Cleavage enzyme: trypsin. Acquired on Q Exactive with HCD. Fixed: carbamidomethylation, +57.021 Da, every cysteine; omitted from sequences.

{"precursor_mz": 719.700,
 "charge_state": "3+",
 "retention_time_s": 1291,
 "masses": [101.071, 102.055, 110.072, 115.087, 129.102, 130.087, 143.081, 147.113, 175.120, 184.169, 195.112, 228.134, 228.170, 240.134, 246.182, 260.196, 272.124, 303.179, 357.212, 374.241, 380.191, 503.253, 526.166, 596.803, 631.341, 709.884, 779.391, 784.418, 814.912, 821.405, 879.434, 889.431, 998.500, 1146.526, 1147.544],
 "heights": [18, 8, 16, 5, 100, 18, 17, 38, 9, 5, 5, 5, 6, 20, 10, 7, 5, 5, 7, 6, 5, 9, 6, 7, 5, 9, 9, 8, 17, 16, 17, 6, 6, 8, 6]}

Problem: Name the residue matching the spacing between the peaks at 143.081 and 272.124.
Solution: The match is glutamate (E): gap 129.043, residue mass 129.043.

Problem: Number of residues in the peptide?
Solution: 19 amino acid residues.

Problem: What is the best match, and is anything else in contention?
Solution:
1) AAEKEAALVQQEEEKAEQR | 99%

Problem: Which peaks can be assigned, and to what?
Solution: 101.071: Q immonium, 102.055: E immonium, 115.087: a2, 143.081: b2, 175.120: y1, 272.124: b3, 303.179: y2, 503.253: y4, 631.341: y5, 779.391: y13^2+, 784.418: b8, 814.912: y14^2+, 879.434: y15^2+, 889.431: y7, 1146.526: y9

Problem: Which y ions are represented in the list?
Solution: y1, y2, y4, y5, y7, y9, y13, y14 and y15.

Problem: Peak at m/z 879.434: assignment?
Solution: Identity of m/z 879.434: y15^2+ - the last 15 residues (EAALVQQEEEKAEQR), charge 2+.

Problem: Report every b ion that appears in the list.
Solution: b2, b3 and b8.

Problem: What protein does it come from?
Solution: Spliceosome associated factor 3, U4/U6 recycling protein (SART3, Q15020), residues 583 to 601.